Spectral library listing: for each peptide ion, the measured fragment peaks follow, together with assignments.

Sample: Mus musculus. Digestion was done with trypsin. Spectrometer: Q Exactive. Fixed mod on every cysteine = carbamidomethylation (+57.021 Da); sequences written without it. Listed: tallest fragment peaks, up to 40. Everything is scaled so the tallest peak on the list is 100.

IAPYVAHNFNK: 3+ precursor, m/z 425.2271
- 104.053; 16
- 110.071; 43 imm. H
- 120.081; 15 imm. F
- 129.102; 58 y1-18
- 130.086; 23 y1-17
- 136.075; 55 imm. Y
- 141.102; 14 AP-28 internal
- 147.112; 30 y1
- 157.133; 93 a2
- 158.101; 8
- 169.096; 9 AP internal
- 185.128; 37 b2
- 203.121; 22
- 209.105; 13 AH internal
- 226.117; 9
- 233.128; 100 PY-28 internal
- 235.144; 22
- 252.109; 14 HN internal
- 261.123; 50 PY internal
- 261.155; 15 y2
- 262.121; 15
- 307.799; 16
- 308.172; 9 VAH internal
- 323.145; 12 AHN internal
- 325.810; 20
- 341.668; 8
- 360.192; 16 PYV internal
- 363.853; 12 y9^3
- 365.684; 9 y6^2
- 415.218; 8 y7^2
- 431.229; 8 APYV internal
- 496.752; 12 y8^2
- 522.266; 24 y4
- 545.275; 10 y9^2
- 617.349; 8
- 618.350; 10
- 659.325; 19 y5
- 730.361; 31 y6
- 829.429; 23 y7
- 992.492; 12 y8
Estimated probability: 0.99